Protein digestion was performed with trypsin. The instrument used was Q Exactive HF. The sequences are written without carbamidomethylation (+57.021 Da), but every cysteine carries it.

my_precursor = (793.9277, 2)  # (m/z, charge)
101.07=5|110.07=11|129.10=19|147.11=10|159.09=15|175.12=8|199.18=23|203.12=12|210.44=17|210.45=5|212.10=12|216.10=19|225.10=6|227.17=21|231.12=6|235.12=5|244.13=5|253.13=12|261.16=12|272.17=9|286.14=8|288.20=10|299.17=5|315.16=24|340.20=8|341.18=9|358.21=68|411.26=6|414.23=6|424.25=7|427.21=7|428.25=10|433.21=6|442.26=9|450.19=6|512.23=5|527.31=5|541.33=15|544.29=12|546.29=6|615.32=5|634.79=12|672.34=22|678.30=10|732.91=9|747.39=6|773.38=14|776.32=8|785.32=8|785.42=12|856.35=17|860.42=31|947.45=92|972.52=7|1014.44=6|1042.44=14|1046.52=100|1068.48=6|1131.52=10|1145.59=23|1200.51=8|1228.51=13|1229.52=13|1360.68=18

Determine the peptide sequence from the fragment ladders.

The precursor, m/z 793.9277 with charge state 2+, has neutral mass 1585.841 Da.

y ions read from the C-terminal end; the starting point is water plus a proton (19.018):
y1 175.12: +156.10 = R
y2 272.17: +97.05 = P
y 615.32: +343.15 = an unassigned stretch
y 672.34: +57.02 = G
y 773.38: +101.04 = T
y 860.42: +87.04 = S
y 947.45: +87.03 = S
y 1046.52: +99.07 = V
y 1145.59: +99.07 = V
y 1360.68: +215.09 = possibly N + T, or Q + S (order not shown)
Gap between the last y ion and the whole peptide (MH+): 226.17 = a gap consistent with L/I + L/I

With a proton (1.007) as the starting point, the b ladder from the N-terminus reads:
b2 227.17: +226.16 = a gap consistent with L/I + L/I
b4 442.26: +215.09 = possibly N + T, or Q + S (order not shown)
b5 541.33: +99.07 = V

That gives [226.16][215.09]VVSSTG[343.15]PR; these steps do not settle the rest.

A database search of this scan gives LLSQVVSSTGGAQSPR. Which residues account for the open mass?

226.16 = LL (calculated 226.168)
215.09 = SQ (calculated 215.091)
343.15 = GAQS (calculated 343.149)
Peptide mass: 1585.842 Da (calculated).

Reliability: almost certain
Fragment ions: 101.07 imm(Q), 175.12 y1+, 199.18 a2+, 216.10 int(SQ), 227.17 b2+, 272.17 y2+, 315.16 int(SQV), 414.23 int(SQVV), 424.25 b4-H2O+, 428.25 int(LSQV), 442.26 b4+, 541.33 b5+, 615.32 y6+, 672.34 y7+, 773.38 y8+, 785.42 precursor-NH3++, 860.42 y9+, 947.45 y10+, 1046.52 y11+, 1145.59 y12+, 1360.68 y14+